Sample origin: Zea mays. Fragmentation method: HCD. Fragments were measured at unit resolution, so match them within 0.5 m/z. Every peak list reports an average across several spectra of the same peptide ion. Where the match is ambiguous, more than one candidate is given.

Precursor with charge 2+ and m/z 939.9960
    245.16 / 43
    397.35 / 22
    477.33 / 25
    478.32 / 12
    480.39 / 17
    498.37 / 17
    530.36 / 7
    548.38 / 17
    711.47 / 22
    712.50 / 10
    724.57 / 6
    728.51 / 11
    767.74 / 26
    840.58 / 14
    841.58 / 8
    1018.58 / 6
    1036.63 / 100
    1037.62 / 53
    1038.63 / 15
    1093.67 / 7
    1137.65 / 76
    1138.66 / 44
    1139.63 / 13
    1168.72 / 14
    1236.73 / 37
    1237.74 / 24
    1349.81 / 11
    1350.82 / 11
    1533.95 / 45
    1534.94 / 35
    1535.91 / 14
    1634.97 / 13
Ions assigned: y5 = 477.33; y6 +A = 548.38; y7 +Y = 711.47; y8 +E = 840.58; y10 +PV = 1036.63; y11 +T = 1137.65; y12 +V = 1236.73; y13 +L = 1349.81; y15 +PS = 1533.95; y15(2+) = 767.74; y16 +T = 1634.97; b2 +FP = 245.16; b11 = 1168.72; y10-18 = 1018.58; b7-18 = 724.57; y7+i = 712.50; y8+i = 841.58; y10+i = 1037.62; y11+i = 1138.66; y12+i = 1237.74; y13+i = 1350.82; y15+i = 1534.94
Best match: FPTPSLVTPVEYASVGSK
Probability: 99%
Could also be: none in contention